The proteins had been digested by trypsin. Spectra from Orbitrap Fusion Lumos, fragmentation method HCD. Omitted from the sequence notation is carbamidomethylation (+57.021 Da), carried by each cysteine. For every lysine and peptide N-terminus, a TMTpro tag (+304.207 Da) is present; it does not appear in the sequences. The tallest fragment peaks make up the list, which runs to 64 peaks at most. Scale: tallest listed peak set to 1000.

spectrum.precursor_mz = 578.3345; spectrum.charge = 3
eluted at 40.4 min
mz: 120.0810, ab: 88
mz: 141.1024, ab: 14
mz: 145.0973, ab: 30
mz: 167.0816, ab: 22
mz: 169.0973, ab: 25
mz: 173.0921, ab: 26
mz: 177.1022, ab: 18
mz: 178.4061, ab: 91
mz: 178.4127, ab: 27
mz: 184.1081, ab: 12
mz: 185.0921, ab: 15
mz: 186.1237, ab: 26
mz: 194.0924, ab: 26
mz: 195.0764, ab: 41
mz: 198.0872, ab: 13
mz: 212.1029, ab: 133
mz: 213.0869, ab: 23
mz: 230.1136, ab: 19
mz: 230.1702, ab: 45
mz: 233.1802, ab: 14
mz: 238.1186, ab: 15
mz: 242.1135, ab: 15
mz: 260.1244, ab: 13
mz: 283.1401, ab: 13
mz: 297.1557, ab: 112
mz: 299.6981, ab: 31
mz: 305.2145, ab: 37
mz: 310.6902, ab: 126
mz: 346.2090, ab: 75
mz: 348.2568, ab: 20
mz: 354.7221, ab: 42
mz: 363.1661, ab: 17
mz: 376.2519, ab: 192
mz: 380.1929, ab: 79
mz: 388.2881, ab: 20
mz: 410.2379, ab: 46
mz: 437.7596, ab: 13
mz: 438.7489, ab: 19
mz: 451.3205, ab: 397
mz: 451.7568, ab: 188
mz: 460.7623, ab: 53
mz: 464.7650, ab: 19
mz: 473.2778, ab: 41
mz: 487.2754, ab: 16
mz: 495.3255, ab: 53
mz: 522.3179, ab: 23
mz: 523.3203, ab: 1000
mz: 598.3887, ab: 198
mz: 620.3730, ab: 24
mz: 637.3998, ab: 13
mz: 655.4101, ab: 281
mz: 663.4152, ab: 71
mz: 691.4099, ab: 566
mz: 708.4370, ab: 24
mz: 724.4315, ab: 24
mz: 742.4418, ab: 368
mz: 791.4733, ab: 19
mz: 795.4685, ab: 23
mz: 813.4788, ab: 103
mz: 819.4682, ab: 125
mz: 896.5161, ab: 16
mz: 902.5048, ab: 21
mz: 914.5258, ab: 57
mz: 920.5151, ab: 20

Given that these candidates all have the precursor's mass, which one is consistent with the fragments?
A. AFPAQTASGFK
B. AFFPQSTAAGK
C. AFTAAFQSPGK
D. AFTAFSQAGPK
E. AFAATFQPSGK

Answer: A (AFPAQTASGFK). Ion matches (b and y): 13 for A, 3 for B, 3 for C, 3 for D and 3 for E.

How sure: 99%
Ion assignments:
mz,ion
451.3205,y1 +K
598.3887,y2 +F
299.6981,y2²⁺
655.4101,y3 +G
742.4418,y4 +S
813.4788,y5 +A
914.5258,y6 +T
376.2519,b1 +A
523.3203,b2 +F
620.3730,b3 +P
691.4099,b4 +A
819.4682,b5 +Q
920.5151,b6 +T
637.3998,y3-H2O
724.4315,y4-H2O
795.4685,y5-H2O
896.5161,y6-H2O
902.5048,b6-H2O
348.2568,a1
495.3255,a2
663.4152,a4
791.4733,a5
141.1024,int(PA-CO)
145.0973,int(TA-CO)
169.0973,int(PA)
173.0921,int(TA)
212.1029,int(QT-H2O)
230.1136,int(QT)
242.1135,int(TAS-H2O)
260.1244,int(TAS)
297.1557,int(PAQ)
363.1661,int(ASGF)
120.0810,imm(F)
305.2145,tag ion